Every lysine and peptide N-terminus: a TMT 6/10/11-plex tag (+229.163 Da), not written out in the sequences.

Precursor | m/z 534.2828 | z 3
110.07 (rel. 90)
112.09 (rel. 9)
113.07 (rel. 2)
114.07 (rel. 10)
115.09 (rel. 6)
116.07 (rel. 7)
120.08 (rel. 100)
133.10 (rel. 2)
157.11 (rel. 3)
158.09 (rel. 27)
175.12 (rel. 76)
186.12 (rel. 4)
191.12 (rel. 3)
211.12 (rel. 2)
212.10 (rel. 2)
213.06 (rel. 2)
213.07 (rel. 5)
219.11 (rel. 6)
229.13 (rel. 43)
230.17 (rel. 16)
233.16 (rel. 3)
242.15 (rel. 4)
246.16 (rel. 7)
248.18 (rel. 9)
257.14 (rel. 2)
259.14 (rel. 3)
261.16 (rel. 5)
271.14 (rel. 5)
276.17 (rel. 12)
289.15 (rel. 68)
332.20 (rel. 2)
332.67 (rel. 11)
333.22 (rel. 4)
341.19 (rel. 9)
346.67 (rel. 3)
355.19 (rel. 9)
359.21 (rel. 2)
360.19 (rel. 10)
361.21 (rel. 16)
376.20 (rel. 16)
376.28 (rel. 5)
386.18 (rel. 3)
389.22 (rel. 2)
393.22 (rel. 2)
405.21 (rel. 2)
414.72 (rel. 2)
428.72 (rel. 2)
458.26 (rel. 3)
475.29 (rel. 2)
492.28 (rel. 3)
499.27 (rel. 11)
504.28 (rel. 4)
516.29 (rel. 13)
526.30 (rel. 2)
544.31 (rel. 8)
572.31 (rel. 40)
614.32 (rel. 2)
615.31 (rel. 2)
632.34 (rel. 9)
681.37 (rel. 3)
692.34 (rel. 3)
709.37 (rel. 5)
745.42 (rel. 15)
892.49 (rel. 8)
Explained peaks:
H immonium	110.07
R-NH3 immonium	112.09
F immonium	120.08
y1-H2O	157.11
y1-NH3	158.09
y1	175.12
internal PN	212.10
intact tag	230.17
internal FL-CO	233.16
internal LQ	242.15
y2-NH3	259.14
internal FL	261.16
y2	276.17
a1	333.22
b4-NH3 2+	346.67
b4 2+	355.19
b1	361.21
internal FLQ	389.22
y3	405.21
b5 2+	428.72
b2	458.26
y4	504.28
a3	544.31
b3	572.31
y5-H2O	614.32
y5-NH3	615.31
y5	632.34
a4	681.37
b4-NH3	692.34
b4	709.37
y6	745.42
y7	892.49
Best hit: MPNHFLQVETR [99%]
Elemental formula: C68[13C]4H114N19[15N]O19S
Calculated mass: 1599.8394 Da
Matched intensity: 64%
Backbone bonds with an ion: 10 of 10
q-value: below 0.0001
Protein match: Ryanodine receptor 1 (RYR1, A0A3Q2ID92)
Location: 1608-1618
Measured neutral mass: 1599.827 Da

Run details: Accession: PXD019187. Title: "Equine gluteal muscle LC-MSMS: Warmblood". In terms of species, the sample is from Equus caballus. Sample conditions: strain: Warmblood; material: gluteus medius muscle; mixed groups: myofibrillar myopathy and control horses in one TMT10 set; extract: RIPA buffer protein extract, tryptic peptides. Proteins were subjected to digestion with trypsin. Instrument: Q Exactive HF.